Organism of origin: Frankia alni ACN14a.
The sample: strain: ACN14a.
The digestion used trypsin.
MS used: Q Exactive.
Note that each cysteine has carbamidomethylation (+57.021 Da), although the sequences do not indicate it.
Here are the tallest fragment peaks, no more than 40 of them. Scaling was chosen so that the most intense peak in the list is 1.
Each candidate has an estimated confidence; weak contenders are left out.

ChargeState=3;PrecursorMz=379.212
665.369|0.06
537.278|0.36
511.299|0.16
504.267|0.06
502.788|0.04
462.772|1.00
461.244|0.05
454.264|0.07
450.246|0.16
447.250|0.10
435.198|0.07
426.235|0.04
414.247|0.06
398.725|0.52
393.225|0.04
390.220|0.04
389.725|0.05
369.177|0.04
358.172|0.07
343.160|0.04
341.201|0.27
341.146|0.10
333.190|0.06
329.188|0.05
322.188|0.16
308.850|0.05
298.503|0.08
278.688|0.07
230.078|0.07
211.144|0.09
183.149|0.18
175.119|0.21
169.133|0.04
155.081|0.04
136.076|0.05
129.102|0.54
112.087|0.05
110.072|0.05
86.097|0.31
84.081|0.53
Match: KNDLKSGAFR
Probability: 99%
Modified residues: none; Bond coverage: 9 of 9; From protein: Tellurium resistance protein (FRAAL4961, Q0RFY7); Taxon: Frankia alni; Observed mass: 1134.614 Da
Marked peaks: 84.081 K-NH3 immonium | 537.278 y5 | 86.097 L/I immonium | 175.119 y1 | 322.188 y2 | 450.246 y4 | 447.250 y8²⁺ | 341.146 b3-NH3 | 358.172 b3 | 665.369 y6 | 504.267 y9²⁺ | 333.190 y6²⁺ | 112.087 R-NH3 immonium | 343.160 int NDL | 393.225 y3